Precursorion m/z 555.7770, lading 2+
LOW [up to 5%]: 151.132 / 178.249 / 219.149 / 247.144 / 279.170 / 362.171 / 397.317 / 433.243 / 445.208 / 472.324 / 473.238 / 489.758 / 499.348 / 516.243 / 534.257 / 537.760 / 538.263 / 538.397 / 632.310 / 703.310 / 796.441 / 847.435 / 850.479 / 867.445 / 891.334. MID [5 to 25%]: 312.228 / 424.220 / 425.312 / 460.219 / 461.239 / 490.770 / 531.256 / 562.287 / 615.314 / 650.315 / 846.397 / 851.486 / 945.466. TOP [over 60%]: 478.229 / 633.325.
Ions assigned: 219.15 a2, 247.14 b2, 362.17 b3, 433.24 a4, 460.22 y4-H2O, 461.24 b4, 478.23 y4, 531.26 y5-H2O, 562.29 b5, 615.31 b6-H2O, 632.31 y6-H2O, 633.33 b6, 650.32 y6, 846.40 y8-H2O, 945.47 b9
Candidate: VFDVTAPNTF
Match probability: 99%
Mods: none
Monoisotopic mass: 1109.5393 Da
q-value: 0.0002
Species: Homo sapiens

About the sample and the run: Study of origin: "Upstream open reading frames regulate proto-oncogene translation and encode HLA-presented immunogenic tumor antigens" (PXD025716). Biological source: Homo sapiens. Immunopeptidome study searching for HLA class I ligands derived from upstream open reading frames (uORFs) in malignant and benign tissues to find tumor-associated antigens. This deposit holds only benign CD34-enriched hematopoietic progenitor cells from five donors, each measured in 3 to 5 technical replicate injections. Sample details: material: CD34-enriched hematopoietic progenitor cells from mobilized blood; clinical group: benign (no hematological malignancy); extract: HLA class I peptides (W6/32 immunoaffinity); method: nano-LC-MS/MS, Orbitrap Fusion Lumos, CID, positive. Note that the peptides were measured with no protease digestion. Fragmentation was carried out by CID.